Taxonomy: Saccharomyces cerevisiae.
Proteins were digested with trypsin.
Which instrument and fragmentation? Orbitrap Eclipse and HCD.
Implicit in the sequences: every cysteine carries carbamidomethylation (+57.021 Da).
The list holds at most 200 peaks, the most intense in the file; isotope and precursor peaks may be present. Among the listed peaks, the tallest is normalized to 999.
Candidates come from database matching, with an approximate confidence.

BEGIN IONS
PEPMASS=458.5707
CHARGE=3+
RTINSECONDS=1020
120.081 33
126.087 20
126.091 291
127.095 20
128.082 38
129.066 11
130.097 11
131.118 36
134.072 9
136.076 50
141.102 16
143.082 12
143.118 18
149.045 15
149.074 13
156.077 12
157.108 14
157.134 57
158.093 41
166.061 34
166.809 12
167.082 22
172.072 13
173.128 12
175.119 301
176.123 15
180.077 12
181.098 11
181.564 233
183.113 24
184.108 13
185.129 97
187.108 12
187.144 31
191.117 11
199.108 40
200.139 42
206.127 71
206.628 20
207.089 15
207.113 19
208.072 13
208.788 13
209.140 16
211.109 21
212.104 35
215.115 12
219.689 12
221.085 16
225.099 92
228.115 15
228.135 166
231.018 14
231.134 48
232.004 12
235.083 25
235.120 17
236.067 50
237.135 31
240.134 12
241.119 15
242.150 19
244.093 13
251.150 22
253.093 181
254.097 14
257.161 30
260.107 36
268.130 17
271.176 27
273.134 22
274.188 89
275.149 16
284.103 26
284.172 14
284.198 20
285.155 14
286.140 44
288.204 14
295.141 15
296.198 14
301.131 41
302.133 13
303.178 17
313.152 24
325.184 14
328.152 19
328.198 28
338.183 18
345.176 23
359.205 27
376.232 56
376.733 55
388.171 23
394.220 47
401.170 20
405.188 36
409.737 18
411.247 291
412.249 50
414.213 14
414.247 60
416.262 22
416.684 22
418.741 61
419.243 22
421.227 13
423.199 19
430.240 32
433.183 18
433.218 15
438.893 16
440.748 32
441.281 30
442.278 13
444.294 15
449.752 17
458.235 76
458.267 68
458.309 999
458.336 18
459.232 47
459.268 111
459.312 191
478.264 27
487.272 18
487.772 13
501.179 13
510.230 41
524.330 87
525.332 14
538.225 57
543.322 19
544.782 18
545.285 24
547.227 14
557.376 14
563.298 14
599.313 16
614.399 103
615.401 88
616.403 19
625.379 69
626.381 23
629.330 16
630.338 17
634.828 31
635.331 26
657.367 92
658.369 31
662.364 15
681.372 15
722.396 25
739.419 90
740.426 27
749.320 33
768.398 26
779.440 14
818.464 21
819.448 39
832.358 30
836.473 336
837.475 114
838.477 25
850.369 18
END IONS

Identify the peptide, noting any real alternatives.
DK[Acetyl]DHPNTLHVR, high; or [Acetyl]-DKDHPNTLHVR, very low
The peaks do not settle the modification site.

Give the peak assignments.
y1 at 175.119, y2 at 274.188, y3 at 411.247, y3++ at 206.127, y4 at 524.330, y5 at 625.379, y6 at 739.419, y7 at 836.473, y7++ at 418.741, y8++ at 487.272, y8+++ at 325.184, y9++ at 544.782, b2 at 286.140, b3 at 401.170, b4 at 538.225, b6 at 749.320, b7 at 850.369, y1-H2O at 157.108, y1-NH3 at 158.093, y2-NH3 at 257.161, y3-NH3 at 394.220, y6-NH3 at 722.396, y7-H2O at 818.464, y7-NH3 at 819.448, y7-H2O++ at 409.737, y8-H2O++ at 478.264, b2-H2O at 268.130, b7-H2O at 832.358, b7-H2O++ at 416.684, a4 at 510.230, PNT-H2O internal at 295.141, PNT internal at 313.152, K[Acetyl]DH internal at 423.199, PNTLH internal at 563.298, PNTLHV internal at 662.364, immonium K(ac)-NH3 at 126.091, immonium K(ac) at 143.118, immonium K(ac)-NH3 isotope at 127.095, y1 isotope at 176.123, y3++ isotope at 206.628, y3 isotope at 412.249, y7++ isotope at 419.243, y8++ isotope at 487.772, y4 isotope at 525.332, y9++ isotope at 545.285, y5 isotope at 626.381, y6 isotope at 740.426, y7 isotope at 837.475, y7 2nd isotope at 838.477